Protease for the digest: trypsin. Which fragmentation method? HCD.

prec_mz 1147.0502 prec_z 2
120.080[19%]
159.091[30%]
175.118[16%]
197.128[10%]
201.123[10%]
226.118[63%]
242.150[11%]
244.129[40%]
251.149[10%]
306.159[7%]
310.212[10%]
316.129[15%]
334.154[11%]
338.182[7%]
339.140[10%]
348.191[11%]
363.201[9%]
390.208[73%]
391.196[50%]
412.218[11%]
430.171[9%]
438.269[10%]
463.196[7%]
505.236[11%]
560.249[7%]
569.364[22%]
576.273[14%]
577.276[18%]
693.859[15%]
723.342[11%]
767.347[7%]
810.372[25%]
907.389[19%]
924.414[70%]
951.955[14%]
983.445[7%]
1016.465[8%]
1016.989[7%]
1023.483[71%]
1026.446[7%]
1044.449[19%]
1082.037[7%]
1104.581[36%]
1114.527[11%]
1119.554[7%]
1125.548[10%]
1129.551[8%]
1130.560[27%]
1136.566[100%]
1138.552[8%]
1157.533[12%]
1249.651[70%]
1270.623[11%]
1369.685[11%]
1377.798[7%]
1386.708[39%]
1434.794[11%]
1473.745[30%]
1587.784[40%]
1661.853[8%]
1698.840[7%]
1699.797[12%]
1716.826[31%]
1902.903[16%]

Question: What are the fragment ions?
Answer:
m/z 175.118: y1+
m/z 390.208: y3+
m/z 505.236: y4+
m/z 576.273: y5+
m/z 723.342: y6+
m/z 810.372: y7+
m/z 924.414: y8+
m/z 1023.483: y9+
m/z 1136.566: y10+
m/z 1249.651: y11+
m/z 1386.708: y12+
m/z 693.859: y12++
m/z 1473.745: y13+
m/z 1587.784: y14+
m/z 1716.826: y15+
m/z 1902.903: y16+
m/z 951.955: y16++
m/z 1082.037: y18++
m/z 244.129: b2+
m/z 391.196: b3+
m/z 577.276: b4+
m/z 907.389: b7+
m/z 1044.449: b8+
m/z 1157.533: b9+
m/z 1270.623: b10+
m/z 1369.685: b11+
m/z 226.118: b2-H2O+
m/z 1026.446: b8-H2O+
m/z 363.201: a3+
m/z 251.149: int HL
m/z 306.159: int FW-CO
m/z 316.129: int WE
m/z 334.154: int FW
m/z 338.182: int SHL
m/z 339.140: int NSH
m/z 430.171: int WEN
m/z 463.196: int FWE
m/z 120.080: imm. F
m/z 159.091: imm. W

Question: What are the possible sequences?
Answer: (carb)-SLFWENSHLLVNSFADNTR
Chance of being right: 99%

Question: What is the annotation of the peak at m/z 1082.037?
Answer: m/z 1082.037 is identified as y18++, representing the last 18 residues (LFWENSHLLVNSFADNTR), charge 2+.

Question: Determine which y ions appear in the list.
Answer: y1, y3, y4, y5, y6, y7, y8, y9, y10, y11, y12, y13, y14, y15, y16 and y18.